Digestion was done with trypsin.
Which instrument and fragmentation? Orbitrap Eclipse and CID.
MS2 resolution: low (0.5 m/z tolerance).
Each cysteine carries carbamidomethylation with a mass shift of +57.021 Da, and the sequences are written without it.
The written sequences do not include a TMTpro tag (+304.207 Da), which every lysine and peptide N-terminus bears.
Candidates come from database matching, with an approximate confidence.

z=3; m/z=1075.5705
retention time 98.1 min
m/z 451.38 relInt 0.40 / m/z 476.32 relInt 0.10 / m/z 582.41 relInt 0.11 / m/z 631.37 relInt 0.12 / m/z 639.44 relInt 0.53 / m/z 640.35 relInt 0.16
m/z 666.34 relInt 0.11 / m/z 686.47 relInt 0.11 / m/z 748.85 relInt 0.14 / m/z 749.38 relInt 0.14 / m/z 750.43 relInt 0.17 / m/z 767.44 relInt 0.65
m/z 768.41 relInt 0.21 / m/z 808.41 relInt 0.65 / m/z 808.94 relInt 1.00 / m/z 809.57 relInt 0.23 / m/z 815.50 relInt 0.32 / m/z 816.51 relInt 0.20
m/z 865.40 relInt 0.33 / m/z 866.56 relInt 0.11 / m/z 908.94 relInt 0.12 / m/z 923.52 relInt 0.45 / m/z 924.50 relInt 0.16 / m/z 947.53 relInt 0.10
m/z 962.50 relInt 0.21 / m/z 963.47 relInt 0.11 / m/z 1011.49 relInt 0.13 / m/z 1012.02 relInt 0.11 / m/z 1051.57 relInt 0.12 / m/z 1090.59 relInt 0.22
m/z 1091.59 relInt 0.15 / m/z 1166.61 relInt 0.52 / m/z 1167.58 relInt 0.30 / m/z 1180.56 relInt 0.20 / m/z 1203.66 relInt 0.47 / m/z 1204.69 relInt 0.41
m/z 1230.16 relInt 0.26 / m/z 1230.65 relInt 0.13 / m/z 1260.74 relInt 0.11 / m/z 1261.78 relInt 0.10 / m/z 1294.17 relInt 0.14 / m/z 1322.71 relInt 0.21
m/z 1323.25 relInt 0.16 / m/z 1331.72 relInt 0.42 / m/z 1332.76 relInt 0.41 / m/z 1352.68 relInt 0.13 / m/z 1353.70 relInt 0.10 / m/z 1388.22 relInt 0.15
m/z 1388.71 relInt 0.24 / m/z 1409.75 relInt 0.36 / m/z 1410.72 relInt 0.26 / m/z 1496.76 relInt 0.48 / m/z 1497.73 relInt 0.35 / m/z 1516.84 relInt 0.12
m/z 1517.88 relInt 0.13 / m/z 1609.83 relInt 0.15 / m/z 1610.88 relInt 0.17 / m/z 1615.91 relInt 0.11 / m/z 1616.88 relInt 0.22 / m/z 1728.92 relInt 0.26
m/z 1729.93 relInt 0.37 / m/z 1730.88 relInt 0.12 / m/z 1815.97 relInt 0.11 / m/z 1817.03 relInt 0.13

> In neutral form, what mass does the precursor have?
From (m/z − 1.00728) × 3 we get 3223.690 Da.

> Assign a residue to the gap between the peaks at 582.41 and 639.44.
Subtraction gives 57.03, which matches the residue mass of glycine (G) (57.02).

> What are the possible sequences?
GNPLEFQLGAGQVISGWDQGVQGMK (high)

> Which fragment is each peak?
y1 (451.38), b2 (476.32), y2 (582.41), y3 (639.44), y3 isotope (640.35), b10^2 (666.34), b4 (686.47), y11^2 (748.85), y4 (767.44), y4 isotope (768.41), b13^2 (808.41), b5 (815.50), b5 isotope (816.51), b14^2 (865.40), b15^2 (908.94), y6 (923.52), y6 isotope (924.50), y15^2 (947.53), b6 (962.50), b6 isotope (963.47), y17^2 (1011.49), y7 (1051.57), b7 (1090.59), b7 isotope (1091.59), y8 (1166.61), y8 isotope (1167.58), b20^2 (1180.56), b8 (1203.66), b8 isotope (1204.69), b9 (1260.74), b9 isotope (1261.78), b22^2 (1294.17), b10 (1331.72), b10 isotope (1332.76), y9 (1352.68), y9 isotope (1353.70), b11 (1388.71), y10 (1409.75), y10 isotope (1410.72), y11 (1496.76), y11 isotope (1497.73), b12 (1516.84), b12 isotope (1517.88), y12 (1609.83), y12 isotope (1610.88), b13 (1615.91), b14 (1728.92), b15 (1815.97), b15 isotope (1817.03)

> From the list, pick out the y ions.
y1, y2, y3, y4, y6, y7, y8, y9, y10, y11, y12, y15 and y17.

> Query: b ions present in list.
b2, b4, b5, b6, b7, b8, b9, b10, b11, b12, b13, b14, b15, b20 and b22.

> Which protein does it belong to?
Peptidyl-prolyl cis-trans isomerase (KY5_1440c, A0A291Q4K1), residues 60 to 84.

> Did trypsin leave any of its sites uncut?
Missed cleavages: none.